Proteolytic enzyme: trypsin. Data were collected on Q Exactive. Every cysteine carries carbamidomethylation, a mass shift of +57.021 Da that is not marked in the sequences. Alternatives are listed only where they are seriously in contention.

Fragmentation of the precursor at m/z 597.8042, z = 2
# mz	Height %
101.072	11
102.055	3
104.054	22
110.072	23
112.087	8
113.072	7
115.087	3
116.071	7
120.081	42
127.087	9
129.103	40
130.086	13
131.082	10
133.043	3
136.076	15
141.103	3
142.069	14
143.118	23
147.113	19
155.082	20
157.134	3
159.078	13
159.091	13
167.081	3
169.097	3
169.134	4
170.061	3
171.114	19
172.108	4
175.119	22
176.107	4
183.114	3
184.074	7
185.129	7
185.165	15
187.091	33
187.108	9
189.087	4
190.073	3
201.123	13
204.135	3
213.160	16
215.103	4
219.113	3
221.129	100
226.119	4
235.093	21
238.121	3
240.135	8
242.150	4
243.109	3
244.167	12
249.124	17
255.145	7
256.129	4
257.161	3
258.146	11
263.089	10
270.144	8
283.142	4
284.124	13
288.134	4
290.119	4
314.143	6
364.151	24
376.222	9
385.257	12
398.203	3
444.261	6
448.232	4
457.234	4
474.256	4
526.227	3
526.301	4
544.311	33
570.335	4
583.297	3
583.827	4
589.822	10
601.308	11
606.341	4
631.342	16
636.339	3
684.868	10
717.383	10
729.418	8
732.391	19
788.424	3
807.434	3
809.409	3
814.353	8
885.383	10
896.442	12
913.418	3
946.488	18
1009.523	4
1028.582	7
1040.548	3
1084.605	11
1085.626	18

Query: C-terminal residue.
Lysine, symbol K.

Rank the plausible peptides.
TFDVTSPATQK, probability 99%

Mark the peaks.
101.07 (immonium Q) | 120.08 (immonium F) | 129.10 (y1-H2O) | 130.09 (y1-NH3) | 147.11 (y1) | 221.13 (a2) | 238.12 (int SPA-H2O) | 249.12 (b2) | 256.13 (int SPA) | 257.16 (y2-H2O) | 258.15 (y2-NH3) | 270.14 (int PAT) | 364.15 (b3) | 376.22 (y3) | 398.20 (int PATQ) | 526.30 (y5-H2O) | 544.31 (y5) | 631.34 (y6) | 732.39 (y7) | 946.49 (y9)

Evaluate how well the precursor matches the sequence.
That is an error of +0.9 ppm, since the calculated m/z is 597.8037.

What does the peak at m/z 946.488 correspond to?
For m/z 946.488, the assignment is y9: the last 9 residues (DVTSPATQK), charge 1+.

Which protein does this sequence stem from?
Salicylaldehyde dehydrogenase (NCU02056, Q7SDE2), residues 21 to 31.